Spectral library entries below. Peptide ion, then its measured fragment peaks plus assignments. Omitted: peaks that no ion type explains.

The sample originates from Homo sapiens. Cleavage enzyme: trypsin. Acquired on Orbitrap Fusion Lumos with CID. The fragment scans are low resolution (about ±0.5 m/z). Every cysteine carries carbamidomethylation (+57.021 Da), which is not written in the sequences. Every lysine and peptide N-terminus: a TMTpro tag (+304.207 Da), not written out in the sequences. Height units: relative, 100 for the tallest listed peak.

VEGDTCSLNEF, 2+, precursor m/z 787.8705
404.3 5 b1
409.1 4 y3
533.2 2 b2
592.1 2 y5-17
609.2 3 y5
705.2 100 b4
706.1 6 b4 iso1
752.4 5 y6-17
769.2 3 y6
779.0 8 prec-18(2+)
806.3 4 b5
966.5 10 b6
1053.3 4 b7
1166.6 20 b8
1171.4 3 y10
1280.6 6 b9
Match probability: 99%

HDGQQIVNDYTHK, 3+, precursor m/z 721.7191
294.7 50 y2(2+)
426.8 65 y4(2+)
435.9 100 b5(2+)
451.3 100 y1
483.3 32 b6-18(2+)
492.2 90 b6(2+)
541.5 70 y6(2+)
557.1 69 b2
588.3 80 y2
589.3 25 y2 iso1
598.9 32 b8(2+)
614.3 18 b3
647.5 34 y8(2+) or b9-18(2+)
656.1 89 b9(2+)
689.3 66 y3
715.7 21 prec-18(3+)
742.3 18 b4
804.0 87 y11(2+)
857.3 39 b12(2+)
861.4 20 y12(2+)
870.5 33 b5
967.3 38 y5
983.5 26 b6
1311.7 33 b9
Match probability: 99%

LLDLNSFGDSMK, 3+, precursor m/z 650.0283
451.2 100 y1
452.3 7 y1 iso1
471.7 7 b6-18(2+)
494.8 5 y6(2+)
531.3 4 b2
538.2 4 y7(2+)
545.3 36 b7-18(2+)
554.3 13 b7(2+)
582.5 39 b8(2+) or y2
595.2 3 y8(2+)
640.2 12 b9(2+)
669.2 9 y3
674.9 32 b10-18(2+)
683.9 66 b10(2+)
731.4 3 a4
740.3 67 b11-18(2+)
749.2 23 b11(2+)
759.4 3 b4
823.4 9 y5-18
841.4 13 y5
873.4 7 b5
874.4 3 b5 iso1
942.4 4 b6-18
960.5 6 b6
1107.5 4 b7
1348.6 5 b10-18
Match probability: 99%

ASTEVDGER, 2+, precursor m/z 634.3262
348.2 2 a1
361.2 77 y3
362.2 1 y3 iso1
376.2 7 b1
459.2 3 y4-17
463.3 2 b2
564.2 3 b3
575.2 13 y5
625.3 21 prec-18(2+)
675.3 2 b4-18
693.3 17 b4
792.4 8 b5
805.2 2 y7
892.5 9 y8
907.5 100 b6
964.4 3 b7
1093.5 13 b8
1094.6 2 b8 iso1
Match probability: 99%

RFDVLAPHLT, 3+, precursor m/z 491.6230
215.1 2 y2-18
233.2 3 y2
362.3 13 b3(2+)
414.3 100 b8(3+)
452.0 59 b9(3+)
467.2 2 y4
468.4 3 b5(2+)
485.6 54 prec-18(3+)
503.9 19 b6(2+)
552.3 26 b7(2+)
620.9 61 b8(2+)
750.4 3 y7
Match probability: 99%